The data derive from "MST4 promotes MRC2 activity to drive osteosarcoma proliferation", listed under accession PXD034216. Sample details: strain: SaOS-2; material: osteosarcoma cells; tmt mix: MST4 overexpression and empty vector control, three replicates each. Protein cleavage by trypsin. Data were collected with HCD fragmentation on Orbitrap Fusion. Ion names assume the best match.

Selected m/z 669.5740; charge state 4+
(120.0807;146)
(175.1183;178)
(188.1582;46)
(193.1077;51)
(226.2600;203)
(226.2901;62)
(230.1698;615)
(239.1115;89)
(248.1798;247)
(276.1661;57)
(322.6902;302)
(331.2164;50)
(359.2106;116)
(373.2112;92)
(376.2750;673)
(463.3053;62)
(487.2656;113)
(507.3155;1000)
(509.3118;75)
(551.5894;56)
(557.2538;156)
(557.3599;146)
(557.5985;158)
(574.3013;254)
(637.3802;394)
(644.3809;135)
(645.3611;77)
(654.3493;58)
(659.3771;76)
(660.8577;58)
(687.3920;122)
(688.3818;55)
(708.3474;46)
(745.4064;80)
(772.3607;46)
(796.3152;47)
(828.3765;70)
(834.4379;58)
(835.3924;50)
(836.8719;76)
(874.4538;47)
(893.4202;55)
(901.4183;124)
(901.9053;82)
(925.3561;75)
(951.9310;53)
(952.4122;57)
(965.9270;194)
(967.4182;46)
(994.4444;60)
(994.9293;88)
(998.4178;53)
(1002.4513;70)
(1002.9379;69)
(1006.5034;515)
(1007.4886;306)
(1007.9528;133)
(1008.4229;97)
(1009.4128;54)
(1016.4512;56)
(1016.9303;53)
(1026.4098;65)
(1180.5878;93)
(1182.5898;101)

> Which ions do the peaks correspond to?
376.2750 y_1; 507.3155 y_2; 644.3809 y_3; 322.6902 y_3²⁺; 373.2112 y_4²⁺; 874.4538 y_5; 835.3924 y_11²⁺; 557.2538 y_11³⁺; 359.2106 b_1; 487.2656 b_2; 574.3013 b_3; 687.3920 b_4; 1006.5034 b_7; 772.3607 b_11²⁺; 901.4183 b_13²⁺; 965.9270 b_14²⁺; 1016.4512 b_15²⁺; 828.3765 b_12-NH3²⁺; 1007.9528 b_15-NH3²⁺; 331.2164 a_1; 239.1115 internal TH; 120.0807 imm. F; 230.1698 cleaved tag

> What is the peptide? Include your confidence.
{"[TMT6plex]-EQSIFGDHRDEEEETHMK[TMT6plex]": 0.99}

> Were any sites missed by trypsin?
The enzyme failed to cut after R9, giving a count of 1.

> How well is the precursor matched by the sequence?
Referenced to the computed m/z of 669.5747, the error is -1.1 ppm.

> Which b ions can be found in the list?
b1, b2, b3, b4, b7, b11, b13, b14 and b15.